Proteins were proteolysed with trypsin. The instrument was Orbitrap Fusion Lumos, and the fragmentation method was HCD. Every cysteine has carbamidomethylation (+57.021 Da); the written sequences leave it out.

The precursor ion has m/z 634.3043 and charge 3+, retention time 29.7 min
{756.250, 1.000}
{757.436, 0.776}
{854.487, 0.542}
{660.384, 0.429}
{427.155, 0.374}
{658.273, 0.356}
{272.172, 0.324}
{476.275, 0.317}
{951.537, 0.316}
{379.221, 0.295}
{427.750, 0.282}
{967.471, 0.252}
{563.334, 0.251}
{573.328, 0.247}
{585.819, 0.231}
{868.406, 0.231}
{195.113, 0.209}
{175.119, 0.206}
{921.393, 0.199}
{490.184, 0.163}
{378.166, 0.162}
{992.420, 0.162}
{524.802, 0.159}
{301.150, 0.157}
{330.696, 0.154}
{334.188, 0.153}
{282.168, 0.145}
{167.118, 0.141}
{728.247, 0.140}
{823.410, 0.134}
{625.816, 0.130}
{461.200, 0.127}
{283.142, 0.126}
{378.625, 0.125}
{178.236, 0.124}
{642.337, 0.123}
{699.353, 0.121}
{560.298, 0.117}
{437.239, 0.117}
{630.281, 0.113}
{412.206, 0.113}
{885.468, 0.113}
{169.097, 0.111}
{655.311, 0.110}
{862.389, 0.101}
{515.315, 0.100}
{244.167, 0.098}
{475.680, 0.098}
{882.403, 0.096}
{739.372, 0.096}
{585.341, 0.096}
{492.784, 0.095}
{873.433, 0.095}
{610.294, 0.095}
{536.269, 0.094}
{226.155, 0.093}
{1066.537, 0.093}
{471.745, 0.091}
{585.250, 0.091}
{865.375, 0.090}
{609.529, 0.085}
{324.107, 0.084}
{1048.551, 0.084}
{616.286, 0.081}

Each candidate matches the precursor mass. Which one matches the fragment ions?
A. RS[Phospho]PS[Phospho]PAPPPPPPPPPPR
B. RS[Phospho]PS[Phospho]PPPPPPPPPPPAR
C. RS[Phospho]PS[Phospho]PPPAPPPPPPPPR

RS[Phospho]PS[Phospho]PAPPPPPPPPPPR, choice A. Matches among the b and y ions: 19 for A, 2 for B and 14 for C.

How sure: 99%
Assigned peaks: 167.12 = internal PP-CO; 169.10 = internal PA; 175.12 = y1+; 195.11 = internal PP; 272.17 = y2+; 282.17 = y5++; 324.11 = b2+; 330.70 = y6++; 378.17 = b7-H3PO4++; 378.63 = b6++; 379.22 = y7++; 427.16 = b7++; 427.75 = y8++; 475.68 = b8++; 476.28 = y9++; 490.18 = b4-H3PO4+; 524.80 = y10++; 563.33 = y5+; 573.33 = y11++; 658.27 = b6-H3PO4+; 660.38 = y6+; 756.25 = b6+; 757.44 = y7+; 854.49 = y8+; 951.54 = y9+